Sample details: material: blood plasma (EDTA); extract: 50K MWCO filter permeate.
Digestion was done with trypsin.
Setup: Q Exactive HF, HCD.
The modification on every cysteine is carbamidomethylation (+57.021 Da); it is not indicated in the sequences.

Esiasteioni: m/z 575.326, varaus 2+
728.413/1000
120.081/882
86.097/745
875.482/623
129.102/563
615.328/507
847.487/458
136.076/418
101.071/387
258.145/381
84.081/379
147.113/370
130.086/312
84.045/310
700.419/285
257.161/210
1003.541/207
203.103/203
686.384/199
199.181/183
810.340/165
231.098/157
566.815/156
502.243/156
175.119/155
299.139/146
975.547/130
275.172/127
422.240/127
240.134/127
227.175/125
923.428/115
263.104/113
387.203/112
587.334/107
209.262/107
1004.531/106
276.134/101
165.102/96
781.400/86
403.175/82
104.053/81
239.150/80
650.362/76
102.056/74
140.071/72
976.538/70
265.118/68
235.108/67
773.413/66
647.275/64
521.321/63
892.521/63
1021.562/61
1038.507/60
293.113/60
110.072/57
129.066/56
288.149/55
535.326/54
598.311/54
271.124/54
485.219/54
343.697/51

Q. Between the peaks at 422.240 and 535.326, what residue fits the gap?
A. Between the peaks lies a gap of 113.086, matching leucine or isoleucine (L/I), for which the residue mass is 113.084.

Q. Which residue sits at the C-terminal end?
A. Lysine (K)

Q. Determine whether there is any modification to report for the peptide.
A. No reportable modification.

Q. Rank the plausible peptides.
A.
1) MRDVILFQK: 0.99

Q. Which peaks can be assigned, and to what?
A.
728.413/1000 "b_6"
120.081/882 "F immonium"
86.097/745 "L/I immonium"
875.482/623 "b_7"
129.102/563 "y_1-H2O"
615.328/507 "b_5"
847.487/458 "a_7"
136.076/418 "n/a"
101.071/387 "Q immonium"
258.145/381 "y_2-NH3"
84.081/379 "K-NH3 immonium"
147.113/370 "y_1"
130.086/312 "y_1-NH3"
84.045/310 "Q-NH3 immonium"
700.419/285 "a_6"
257.161/210 "y_2-H2O"
1003.541/207 "b_8"
203.103/203 "n/a"
686.384/199 "n/a"
199.181/183 "int IL-CO"
810.340/165 "n/a"
231.098/157 "n/a"
566.815/156 "prec-NH3^2+"
502.243/156 "b_4"
175.119/155 "n/a"
299.139/146 "n/a"
975.547/130 "a_8"
275.172/127 "y_2"
422.240/127 "y_3"
240.134/127 "n/a"
227.175/125 "int IL"
923.428/115 "n/a"
263.104/113 "n/a"
387.203/112 "n/a"
587.334/107 "a_5"
209.262/107 "n/a"
1004.531/106 "n/a"
276.134/101 "int FQ"
165.102/96 "n/a"
781.400/86 "n/a"
403.175/82 "b_3"
104.053/81 "M immonium"
239.150/80 "n/a"
650.362/76 "n/a"
102.056/74 "n/a"
140.071/72 "n/a"
976.538/70 "n/a"
265.118/68 "n/a"
235.108/67 "n/a"
773.413/66 "n/a"
647.275/64 "n/a"
521.321/63 "n/a"
892.521/63 "n/a"
1021.562/61 "n/a"
1038.507/60 "n/a"
293.113/60 "n/a"
110.072/57 "n/a"
129.066/56 "n/a"
288.149/55 "b_2"
535.326/54 "y_4"
598.311/54 "n/a"
271.124/54 "b_2-NH3"
485.219/54 "b_4-NH3"
343.697/51 "n/a"
Apparently also in the isolation window: TEYYEEQMEAFKR, 3+, precursor 575.26. Ions: y_1 175.119, b_2 231.098, y_4 521.321, y_5 650.362, y_6 781.400, y_8 1038.507